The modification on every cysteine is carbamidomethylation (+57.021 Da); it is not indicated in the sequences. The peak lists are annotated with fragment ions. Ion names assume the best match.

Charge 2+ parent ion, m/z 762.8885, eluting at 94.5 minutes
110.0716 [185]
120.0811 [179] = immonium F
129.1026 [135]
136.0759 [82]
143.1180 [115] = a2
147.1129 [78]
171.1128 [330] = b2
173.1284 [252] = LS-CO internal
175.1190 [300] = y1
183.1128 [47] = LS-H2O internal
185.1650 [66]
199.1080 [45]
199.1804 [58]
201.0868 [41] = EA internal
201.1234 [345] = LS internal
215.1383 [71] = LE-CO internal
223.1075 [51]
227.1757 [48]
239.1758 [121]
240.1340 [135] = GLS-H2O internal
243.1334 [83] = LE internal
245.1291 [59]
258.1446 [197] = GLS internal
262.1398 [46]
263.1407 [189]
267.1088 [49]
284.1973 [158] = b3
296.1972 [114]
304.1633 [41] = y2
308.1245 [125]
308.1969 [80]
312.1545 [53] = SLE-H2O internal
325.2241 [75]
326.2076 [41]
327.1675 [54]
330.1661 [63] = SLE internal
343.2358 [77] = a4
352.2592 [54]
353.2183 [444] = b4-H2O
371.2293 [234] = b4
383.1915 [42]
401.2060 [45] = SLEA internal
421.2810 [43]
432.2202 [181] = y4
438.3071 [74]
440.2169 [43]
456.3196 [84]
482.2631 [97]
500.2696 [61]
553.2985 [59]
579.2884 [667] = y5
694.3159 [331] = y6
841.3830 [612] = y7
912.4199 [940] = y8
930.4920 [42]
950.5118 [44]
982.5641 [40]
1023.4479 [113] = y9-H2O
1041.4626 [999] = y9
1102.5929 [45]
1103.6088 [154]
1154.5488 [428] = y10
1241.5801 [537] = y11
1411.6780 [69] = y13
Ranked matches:
1. LGLSLEAFDFGAER | near certain
PTMs: none
Theoretical neutral mass: 1523.7620 Da
Precursor mass error: +0.3 ppm
Backbone bonds with an ion: 12 of 13
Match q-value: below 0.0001

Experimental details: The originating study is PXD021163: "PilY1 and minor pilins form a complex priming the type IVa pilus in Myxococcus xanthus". The sample is from Myxococcus xanthus DK 1622. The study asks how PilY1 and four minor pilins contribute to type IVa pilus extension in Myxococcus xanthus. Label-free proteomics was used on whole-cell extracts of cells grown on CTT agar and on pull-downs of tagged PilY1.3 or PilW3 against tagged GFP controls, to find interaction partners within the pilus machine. Recorded for this sample: strain: DK1622 derivative. Proteins were digested with trypsin. The data come from Q Exactive.